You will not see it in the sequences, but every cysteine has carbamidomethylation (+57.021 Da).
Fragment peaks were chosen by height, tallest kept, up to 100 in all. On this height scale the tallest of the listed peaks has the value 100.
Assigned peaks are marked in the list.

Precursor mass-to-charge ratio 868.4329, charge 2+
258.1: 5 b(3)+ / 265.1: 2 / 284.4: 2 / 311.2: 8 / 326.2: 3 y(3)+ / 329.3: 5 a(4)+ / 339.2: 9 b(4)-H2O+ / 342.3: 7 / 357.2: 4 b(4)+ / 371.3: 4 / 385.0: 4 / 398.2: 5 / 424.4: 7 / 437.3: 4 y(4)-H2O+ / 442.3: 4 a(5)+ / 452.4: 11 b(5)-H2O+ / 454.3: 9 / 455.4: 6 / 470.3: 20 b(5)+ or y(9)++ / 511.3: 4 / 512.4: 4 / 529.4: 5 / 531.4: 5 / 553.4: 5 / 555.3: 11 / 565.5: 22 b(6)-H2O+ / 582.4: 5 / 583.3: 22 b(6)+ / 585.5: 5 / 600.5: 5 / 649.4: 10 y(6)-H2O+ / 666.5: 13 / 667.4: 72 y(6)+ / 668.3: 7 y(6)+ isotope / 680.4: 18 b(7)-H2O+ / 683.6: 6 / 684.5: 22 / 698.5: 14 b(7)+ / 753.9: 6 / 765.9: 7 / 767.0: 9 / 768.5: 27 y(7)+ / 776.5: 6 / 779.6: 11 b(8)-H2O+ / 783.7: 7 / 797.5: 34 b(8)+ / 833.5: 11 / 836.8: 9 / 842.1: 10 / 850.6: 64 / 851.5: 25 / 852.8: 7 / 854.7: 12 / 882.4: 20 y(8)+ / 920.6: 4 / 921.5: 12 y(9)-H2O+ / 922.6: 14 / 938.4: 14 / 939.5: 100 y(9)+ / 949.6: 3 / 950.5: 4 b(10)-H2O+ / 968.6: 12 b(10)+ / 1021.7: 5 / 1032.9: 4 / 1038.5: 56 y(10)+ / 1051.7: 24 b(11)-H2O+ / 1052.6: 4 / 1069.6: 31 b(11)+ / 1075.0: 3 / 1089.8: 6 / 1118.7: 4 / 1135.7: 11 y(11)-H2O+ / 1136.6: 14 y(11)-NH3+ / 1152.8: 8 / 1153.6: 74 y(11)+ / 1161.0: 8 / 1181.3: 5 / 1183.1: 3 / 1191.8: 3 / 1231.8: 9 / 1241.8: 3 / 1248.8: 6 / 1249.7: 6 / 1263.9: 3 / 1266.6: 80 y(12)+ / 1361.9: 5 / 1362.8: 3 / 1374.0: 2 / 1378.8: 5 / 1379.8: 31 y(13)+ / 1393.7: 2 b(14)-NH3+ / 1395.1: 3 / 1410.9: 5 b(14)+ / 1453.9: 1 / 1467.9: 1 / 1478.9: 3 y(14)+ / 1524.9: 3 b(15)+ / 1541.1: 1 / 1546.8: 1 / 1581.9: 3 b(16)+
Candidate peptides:
- EGAVIIDVGNTPDENGK(+8.01) (prob. 99%)
PTMs: a heavy SILAC label on K17
Precursor error: -0.2 ppm
Bonds covered: 12 of 16
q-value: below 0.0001
Observed mass: 1734.851 Da

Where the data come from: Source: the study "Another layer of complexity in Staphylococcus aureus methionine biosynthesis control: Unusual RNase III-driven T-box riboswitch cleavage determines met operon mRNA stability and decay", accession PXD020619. The origin of the sample is Staphylococcus aureus subsp. aureus str. Newman. Sample conditions: strain: Newman; material: cells; medium: chemically defined medium without methionine; treatment: methionine addition after methionine deprivation; dose: 10 mM methionine. Proteins were digested with trypsin. Low-resolution MS/MS; allow 0.5 m/z on fragment masses.